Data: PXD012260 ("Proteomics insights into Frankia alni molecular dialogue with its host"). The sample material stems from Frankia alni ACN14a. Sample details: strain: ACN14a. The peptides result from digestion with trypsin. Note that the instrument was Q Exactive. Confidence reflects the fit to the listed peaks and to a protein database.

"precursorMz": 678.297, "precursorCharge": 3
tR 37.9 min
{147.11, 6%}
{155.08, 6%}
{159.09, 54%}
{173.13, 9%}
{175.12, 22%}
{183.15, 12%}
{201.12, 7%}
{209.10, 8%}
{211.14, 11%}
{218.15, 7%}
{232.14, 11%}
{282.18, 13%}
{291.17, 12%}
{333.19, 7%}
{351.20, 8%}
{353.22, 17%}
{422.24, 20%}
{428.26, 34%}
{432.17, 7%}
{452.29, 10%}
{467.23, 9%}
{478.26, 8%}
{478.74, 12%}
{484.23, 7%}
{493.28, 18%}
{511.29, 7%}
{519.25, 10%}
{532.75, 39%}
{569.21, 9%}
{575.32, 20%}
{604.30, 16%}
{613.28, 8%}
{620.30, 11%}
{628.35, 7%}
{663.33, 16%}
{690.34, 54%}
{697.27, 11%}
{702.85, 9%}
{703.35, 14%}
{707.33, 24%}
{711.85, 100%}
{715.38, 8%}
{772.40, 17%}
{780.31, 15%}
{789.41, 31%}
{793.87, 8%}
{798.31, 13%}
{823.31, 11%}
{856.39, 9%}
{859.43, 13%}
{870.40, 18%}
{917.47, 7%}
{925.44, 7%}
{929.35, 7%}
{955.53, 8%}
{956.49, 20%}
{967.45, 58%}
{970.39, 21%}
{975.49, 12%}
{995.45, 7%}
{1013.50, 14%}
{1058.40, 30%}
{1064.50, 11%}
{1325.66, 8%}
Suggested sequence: AAC[Carbamidomethyl]HEGATMEWVDGNIGSK [very strong, 99%]
Molecular formula: C84H129N25O30S2 | Explained intensity: 26% | Backbone bonds with an ion: 10 of 18 | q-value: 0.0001
Labelled peaks: 159.09 is immonium W; 690.34 is y7; 789.41 is y8; 1058.40 is b10; 575.32 is y6; 780.31 is b8-H2O; 798.31 is b8; 291.17 is y3; 975.49 is y9; 697.27 is b7; 569.21 is b5; 929.35 is b9; 147.11 is y1
Likely also present: SAPLAAVPPGSAGPSGSAEPGVR (3+), giving 175.12 is y1; 428.26 is y4; 511.29 is b6; 772.40 is y8; 859.43 is y9; 1013.50 is y11